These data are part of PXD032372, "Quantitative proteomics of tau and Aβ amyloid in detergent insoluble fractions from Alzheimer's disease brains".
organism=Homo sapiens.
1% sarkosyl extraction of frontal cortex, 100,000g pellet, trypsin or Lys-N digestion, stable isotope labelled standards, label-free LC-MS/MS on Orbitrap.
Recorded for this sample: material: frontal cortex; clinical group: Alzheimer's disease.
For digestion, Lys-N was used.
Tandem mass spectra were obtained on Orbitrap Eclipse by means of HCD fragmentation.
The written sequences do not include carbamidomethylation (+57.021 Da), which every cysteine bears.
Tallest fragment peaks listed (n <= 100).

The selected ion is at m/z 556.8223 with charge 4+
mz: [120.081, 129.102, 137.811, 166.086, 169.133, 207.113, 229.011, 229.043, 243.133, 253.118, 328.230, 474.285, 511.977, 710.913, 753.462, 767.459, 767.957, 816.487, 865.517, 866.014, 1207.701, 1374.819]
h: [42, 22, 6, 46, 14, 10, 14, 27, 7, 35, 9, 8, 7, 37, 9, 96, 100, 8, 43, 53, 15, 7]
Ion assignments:
166.086: y1 +F
253.118: y2 +S
328.230: b3 +KAK
710.913: b13++
474.285: b13+++
767.459: b14++ +L
511.977: b14+++
865.517: b16++ +PV
243.133: LE internal
120.081: imm. F
767.957: b14++ isotope
866.014: b16++ isotope
Proposed peptides:
1. KAKPALEDLRQGLLPVLESF | highly likely
Share of listed intensity explained: 78%
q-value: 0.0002
Protein's organism: Homo sapiens
Neutral mass: 2223.260 Da